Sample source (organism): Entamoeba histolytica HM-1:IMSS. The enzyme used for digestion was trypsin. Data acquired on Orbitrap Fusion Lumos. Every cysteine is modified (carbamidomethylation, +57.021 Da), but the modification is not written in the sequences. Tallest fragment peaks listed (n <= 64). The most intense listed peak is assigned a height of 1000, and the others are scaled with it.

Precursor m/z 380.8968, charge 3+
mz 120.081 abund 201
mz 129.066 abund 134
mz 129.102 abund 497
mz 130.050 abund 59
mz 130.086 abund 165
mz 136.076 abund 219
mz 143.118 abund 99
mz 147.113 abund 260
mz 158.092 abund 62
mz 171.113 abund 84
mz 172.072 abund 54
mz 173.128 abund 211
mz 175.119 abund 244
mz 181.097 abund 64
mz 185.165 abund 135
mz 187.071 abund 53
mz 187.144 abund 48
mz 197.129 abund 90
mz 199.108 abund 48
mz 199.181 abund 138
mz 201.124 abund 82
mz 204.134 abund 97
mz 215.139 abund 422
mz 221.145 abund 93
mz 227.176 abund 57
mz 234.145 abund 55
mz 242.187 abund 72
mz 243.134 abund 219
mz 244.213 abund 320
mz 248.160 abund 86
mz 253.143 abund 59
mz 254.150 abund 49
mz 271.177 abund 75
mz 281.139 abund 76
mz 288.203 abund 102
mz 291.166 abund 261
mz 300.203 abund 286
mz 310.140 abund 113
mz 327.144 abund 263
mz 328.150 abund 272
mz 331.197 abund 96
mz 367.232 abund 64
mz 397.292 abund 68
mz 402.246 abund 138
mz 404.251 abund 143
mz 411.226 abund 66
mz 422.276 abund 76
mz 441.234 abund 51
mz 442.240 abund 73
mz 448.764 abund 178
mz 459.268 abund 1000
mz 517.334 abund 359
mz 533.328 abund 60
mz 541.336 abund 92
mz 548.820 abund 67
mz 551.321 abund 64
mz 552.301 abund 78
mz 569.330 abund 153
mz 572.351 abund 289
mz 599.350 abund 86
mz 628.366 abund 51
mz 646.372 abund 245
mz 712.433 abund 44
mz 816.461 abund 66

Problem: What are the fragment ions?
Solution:
mz,ion
175.119,y1 +R
288.203,y2 +L
402.246,y3 +N
459.268,y4 +G
572.351,y5 +I
242.187,b2 +KL
569.330,b5 +PTE
158.092,y1-NH3
271.177,y2-NH3
442.240,y4-NH3
422.276,b4-H2O
551.321,b5-H2O
552.301,b5-NH3
541.336,a5
310.140,int. PTE-H2O
328.150,int. PTE
441.234,int. LPTE

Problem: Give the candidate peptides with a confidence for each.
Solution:
1. KLPTEIGNLR | 99%

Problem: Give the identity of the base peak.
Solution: The ion y4 accounts for m/z 459.268: the last 4 residues (GNLR), charge 1+.

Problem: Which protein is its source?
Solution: Leucine-rich repeat and death domain-containing protein 1 (EHI_024640, C4M0K6), residues 169 to 178.